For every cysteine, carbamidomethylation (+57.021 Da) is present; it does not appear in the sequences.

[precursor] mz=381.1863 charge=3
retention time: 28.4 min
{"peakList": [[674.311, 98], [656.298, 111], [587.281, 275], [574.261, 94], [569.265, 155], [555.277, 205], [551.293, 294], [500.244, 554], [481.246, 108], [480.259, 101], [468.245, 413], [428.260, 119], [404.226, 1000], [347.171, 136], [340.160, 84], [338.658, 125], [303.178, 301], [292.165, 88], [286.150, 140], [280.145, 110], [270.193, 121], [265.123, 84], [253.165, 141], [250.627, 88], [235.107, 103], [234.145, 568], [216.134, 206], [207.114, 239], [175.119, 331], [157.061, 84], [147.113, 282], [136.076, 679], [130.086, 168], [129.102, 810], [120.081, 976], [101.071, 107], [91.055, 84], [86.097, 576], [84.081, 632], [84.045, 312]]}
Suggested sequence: LRDDSSSFSK
Posterior probability: 0.99
Mods: none | Elemental formula: C47H76N14O19 | Theoretical neutral mass: 1140.5411 Da | Precursor error: -3.5 ppm | Intensity explained: 61% | Bond coverage: 6 of 9 | Measured neutral mass: 1140.537 Da | Cleavage: one end was not made by the enzyme
Annotation: immonium K-NH3 (84.081); immonium L/I (86.097); immonium F (120.081); y(1)-H2O (129.102); y(1)-NH3 (130.086); y(1) (147.113); int(SF-CO) (207.114); y(2)-H2O (216.134); y(2) (234.145); int(SF) (235.107); b(4)²⁺ (250.627); b(2)-NH3 (253.165); b(2) (270.193); y(4) (468.245); b(4) (500.244); y(5) (555.277); b(5)-H2O (569.265); b(5) (587.281); b(6)-H2O (656.298); b(6) (674.311)

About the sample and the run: Organism(s): Segatella baroniae B14. Conditions of this sample: strain: B14; material: cells; medium: M2-B. Protein cleavage by trypsin. Data were collected with HCD fragmentation on Q Exactive HF.